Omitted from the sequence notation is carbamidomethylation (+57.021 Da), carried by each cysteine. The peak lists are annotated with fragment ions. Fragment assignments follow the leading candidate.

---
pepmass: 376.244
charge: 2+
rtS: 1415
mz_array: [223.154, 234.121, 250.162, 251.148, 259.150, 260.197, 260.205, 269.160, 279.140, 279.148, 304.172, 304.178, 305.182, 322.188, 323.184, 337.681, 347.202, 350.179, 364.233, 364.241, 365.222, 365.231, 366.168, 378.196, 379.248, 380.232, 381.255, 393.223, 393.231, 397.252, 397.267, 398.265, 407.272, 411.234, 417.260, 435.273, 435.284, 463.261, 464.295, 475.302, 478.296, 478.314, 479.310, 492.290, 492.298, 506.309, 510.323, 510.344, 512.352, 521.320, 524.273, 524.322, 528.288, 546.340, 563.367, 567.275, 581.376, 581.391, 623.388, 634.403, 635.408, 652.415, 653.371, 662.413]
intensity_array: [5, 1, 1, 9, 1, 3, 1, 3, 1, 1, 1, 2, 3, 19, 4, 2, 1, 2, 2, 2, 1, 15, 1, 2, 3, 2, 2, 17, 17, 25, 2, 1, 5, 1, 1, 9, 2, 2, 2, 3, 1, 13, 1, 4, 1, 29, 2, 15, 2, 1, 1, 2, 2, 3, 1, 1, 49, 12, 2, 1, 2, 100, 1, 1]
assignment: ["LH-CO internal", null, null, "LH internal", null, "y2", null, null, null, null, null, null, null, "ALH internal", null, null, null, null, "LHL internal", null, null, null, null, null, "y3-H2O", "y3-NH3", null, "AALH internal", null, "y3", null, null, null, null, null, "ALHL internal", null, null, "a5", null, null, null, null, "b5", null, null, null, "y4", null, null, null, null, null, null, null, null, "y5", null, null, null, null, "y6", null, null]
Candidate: VAALHLK [very strong, 99%]
Modified residues: none; Intensity explained: 61%; Bond coverage: 5 of 6; From protein: Adenosylhomocysteinase (ahcY, A0A3M7TG64); Species: Chryseobacterium nematophagum; Precursor neutral mass: 750.473 Da; Order not shown by the fragments: L6-K7

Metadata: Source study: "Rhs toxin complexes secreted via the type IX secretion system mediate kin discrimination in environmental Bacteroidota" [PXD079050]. Taxonomy: Chryseobacterium nematophagum. The sample: material: culture supernatant (secreted proteins); time: overnight culture; extract: TCA precipitation. Protein cleavage by trypsin. The experiment used timsTOF HT as its mass spectrometer.